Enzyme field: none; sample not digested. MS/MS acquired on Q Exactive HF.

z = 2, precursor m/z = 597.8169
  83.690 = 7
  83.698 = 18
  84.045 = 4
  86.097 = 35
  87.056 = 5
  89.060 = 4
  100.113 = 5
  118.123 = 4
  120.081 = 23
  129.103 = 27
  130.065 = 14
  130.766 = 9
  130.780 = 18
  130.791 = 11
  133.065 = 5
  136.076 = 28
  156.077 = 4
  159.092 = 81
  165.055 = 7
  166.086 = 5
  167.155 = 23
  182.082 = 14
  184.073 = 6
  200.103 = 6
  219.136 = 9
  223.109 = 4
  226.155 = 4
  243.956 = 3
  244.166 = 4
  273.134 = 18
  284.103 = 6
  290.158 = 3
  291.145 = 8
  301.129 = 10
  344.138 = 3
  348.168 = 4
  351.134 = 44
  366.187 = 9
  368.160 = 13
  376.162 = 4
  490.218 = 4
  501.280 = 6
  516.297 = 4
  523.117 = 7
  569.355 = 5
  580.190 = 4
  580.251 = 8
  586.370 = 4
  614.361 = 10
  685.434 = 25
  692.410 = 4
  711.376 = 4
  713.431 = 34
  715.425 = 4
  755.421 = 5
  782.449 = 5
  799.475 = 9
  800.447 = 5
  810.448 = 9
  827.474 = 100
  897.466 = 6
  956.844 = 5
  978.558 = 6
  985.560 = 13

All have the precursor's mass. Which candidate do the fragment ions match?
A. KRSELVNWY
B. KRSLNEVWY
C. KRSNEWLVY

Choose A, KRSELVNWY. b and y ions with a match: 6 for A, 3 for B and 1 for C.

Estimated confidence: very high, 99%
Assigned peaks: Imm-E-H2O at 84.045, Imm-L/I at 86.097, Imm-N at 87.056, Imm-Y at 136.076, Imm-W at 159.092, y1+ at 182.082, int(NW-CO) at 273.134, int(NW) at 301.129, y2+ at 368.160, b4+ at 501.280, a5+ at 586.370, b5+ at 614.361, a6+ at 685.434, b6+ at 713.431, a7+ at 799.475, b7-NH3+ at 810.448, b7+ at 827.474